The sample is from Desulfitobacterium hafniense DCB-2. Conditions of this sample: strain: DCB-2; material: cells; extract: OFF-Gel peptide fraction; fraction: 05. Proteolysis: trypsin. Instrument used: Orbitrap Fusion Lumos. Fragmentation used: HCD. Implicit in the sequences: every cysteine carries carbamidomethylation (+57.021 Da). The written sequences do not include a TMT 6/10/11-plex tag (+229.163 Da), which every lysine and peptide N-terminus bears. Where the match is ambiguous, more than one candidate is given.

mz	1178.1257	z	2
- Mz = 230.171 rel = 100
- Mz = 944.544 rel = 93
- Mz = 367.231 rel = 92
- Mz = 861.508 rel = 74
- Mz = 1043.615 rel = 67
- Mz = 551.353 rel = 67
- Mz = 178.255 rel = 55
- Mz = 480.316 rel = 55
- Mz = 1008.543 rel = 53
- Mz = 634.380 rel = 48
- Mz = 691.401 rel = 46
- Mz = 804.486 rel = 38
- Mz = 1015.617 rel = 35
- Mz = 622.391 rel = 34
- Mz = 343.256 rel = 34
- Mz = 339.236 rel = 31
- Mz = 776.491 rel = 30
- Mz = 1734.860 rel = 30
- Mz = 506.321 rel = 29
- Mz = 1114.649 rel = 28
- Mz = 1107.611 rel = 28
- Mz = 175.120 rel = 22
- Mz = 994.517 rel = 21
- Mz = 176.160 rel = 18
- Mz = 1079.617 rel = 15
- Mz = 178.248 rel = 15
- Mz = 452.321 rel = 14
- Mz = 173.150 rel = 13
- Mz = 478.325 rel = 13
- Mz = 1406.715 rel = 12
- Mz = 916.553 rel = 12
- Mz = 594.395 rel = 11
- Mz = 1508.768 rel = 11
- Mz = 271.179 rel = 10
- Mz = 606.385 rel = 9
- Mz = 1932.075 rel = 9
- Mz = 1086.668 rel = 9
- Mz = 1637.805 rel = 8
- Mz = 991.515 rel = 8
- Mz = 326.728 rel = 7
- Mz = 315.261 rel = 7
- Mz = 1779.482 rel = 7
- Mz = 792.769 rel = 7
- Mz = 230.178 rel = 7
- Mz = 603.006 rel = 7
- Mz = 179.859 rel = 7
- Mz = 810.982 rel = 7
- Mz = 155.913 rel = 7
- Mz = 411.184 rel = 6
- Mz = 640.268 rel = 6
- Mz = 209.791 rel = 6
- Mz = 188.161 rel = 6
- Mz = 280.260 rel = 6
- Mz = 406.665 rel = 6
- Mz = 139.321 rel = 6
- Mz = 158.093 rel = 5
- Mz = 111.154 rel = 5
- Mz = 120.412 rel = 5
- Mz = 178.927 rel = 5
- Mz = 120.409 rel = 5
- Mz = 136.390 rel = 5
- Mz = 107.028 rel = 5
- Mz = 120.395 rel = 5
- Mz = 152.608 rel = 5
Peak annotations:
y1 175.120
y8 994.517
y12 1406.715
b1 367.231
b2 480.316
b3 551.353
b4 622.391
y1-NH3 158.093
y2-NH3 271.179
a1 339.236
a2 452.321
a4 594.395
whole tag 230.171
Interpretation: HIAAPETPVSELCYQAALR
Conf.: highly likely
Modified residues: only the fixed ones | Precursor error: +4.8 ppm | Backbone bonds with an ion: 7 of 18 | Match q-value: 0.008 | Protein match: Beta-ketoacyl-[acyl-carrier-protein] synthase III (fabH, B8FRS6) | Location: 44-62 | Organism: Desulfitobacterium hafniense | Neutral mass: 2354.237 Da